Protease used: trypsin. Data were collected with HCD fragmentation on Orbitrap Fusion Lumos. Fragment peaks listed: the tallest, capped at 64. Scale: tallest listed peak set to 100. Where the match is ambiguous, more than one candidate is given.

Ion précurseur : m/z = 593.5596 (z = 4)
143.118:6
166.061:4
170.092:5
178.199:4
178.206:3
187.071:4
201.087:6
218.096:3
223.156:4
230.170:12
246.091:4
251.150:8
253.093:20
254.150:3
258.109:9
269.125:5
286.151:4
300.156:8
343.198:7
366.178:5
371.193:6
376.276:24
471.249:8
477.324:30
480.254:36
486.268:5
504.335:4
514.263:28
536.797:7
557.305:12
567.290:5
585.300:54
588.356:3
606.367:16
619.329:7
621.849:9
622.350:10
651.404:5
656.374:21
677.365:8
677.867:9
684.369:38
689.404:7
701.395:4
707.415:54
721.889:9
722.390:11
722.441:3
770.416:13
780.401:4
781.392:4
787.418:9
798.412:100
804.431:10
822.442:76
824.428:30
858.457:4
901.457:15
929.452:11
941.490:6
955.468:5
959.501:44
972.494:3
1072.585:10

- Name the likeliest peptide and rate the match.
  ERVEAVNMAEGIIHDTETK(+229.16) 0.99

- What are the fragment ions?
  798.412: b(7), 822.442: y(5), 707.415: y(4), 585.300: b(5), 959.501: y(6), 684.369: b(6), 480.254: y(6)^2, 477.324: y(2), 514.263: b(4), 376.276: y(1), 656.374: a(6), 253.093: int. HD, 606.367: y(3), 901.457: a(8), 770.416: a(7), 230.170: whole tag, 557.305: a(5), 722.390: y(11)^2+i, 929.452: b(8), 1072.585: y(7), 804.431: y(5)-H2O, 622.350: y(9)^2+i, 258.109: int. AEG, 621.849: y(9)^2, 721.889: y(11)^2, 677.867: y(10)-H2O^2+i, 471.249: y(6)-H2O^2, 300.156: int. VEA, 251.150: int. IH, 677.365: y(10)-H2O^2, 536.797: y(7)^2, 689.404: y(4)-H2O, 371.193: int. AEGI, 201.087: int. EA, 941.490: y(6)-H2O, 567.290: b(5)-H2O, 366.178: int. IHD, 269.125: b(2)-NH3, 486.268: a(4), 286.151: b(2), 187.071: int. EG, 780.401: b(7)-H2O, 223.156: int. IH-CO, 246.091: int. NM, 781.392: b(7)-NH3, 588.356: y(3)-H2O, 218.096: int. NM-CO

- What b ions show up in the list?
  b2, b4, b5, b6, b7 and b8.